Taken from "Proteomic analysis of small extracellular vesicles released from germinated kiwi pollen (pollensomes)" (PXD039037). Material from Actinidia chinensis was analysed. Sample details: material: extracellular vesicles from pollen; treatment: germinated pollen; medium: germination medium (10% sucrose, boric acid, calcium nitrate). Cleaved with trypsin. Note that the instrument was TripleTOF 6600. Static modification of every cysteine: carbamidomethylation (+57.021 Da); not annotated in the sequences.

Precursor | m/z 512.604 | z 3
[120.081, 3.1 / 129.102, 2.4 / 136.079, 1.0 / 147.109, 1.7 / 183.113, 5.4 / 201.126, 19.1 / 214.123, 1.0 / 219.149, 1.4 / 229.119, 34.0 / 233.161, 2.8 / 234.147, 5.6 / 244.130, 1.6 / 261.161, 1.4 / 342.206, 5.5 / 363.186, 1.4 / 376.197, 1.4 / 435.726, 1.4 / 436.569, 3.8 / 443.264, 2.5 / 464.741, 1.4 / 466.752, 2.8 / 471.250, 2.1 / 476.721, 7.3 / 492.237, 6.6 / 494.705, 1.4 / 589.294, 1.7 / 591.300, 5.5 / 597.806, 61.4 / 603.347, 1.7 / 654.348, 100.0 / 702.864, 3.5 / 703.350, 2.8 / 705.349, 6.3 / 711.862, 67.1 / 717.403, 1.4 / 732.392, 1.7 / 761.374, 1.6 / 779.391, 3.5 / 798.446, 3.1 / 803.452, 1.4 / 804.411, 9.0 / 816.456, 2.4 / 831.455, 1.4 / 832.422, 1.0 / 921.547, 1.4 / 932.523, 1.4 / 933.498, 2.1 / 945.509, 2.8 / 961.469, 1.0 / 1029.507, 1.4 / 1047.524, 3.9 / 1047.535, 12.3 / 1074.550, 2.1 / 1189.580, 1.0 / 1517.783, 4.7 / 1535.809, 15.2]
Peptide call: LDLFDKVNVEESK 99%
Formula: C68H110N16O24
Intensity explained: 86%
Bond coverage: 11 of 12
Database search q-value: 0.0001
Protein: Co-chaperone protein p23 (CEY00_Acc31603, A0A2R6P5V9)
Precursor neutral mass: 1534.790 Da
Fragment ions: 120.081 = immonium F | 129.102 = y1-18 | 201.126 = a2 | 229.119 = b2 | 234.147 = y2 | 244.130 = internal DK | 261.161 = internal LF | 342.206 = b3 | 363.186 = y3 | 436.569 = y11^3 | 464.741 = b8-17^2 | 466.752 = y8^2 | 492.237 = y4 | 589.294 = y10-17^2 | 591.300 = y5 | 597.806 = y10^2 | 654.348 = y11^2 | 702.864 = y12-18^2 | 703.350 = y12-17^2 | 705.349 = y6 | 711.862 = y12^2 | 732.392 = b6 | 804.411 = y7 | 831.455 = b7 | 932.523 = y8 | 945.509 = b8 | 1029.507 = y9-18 | 1047.535 = y9 | 1535.809 = precursor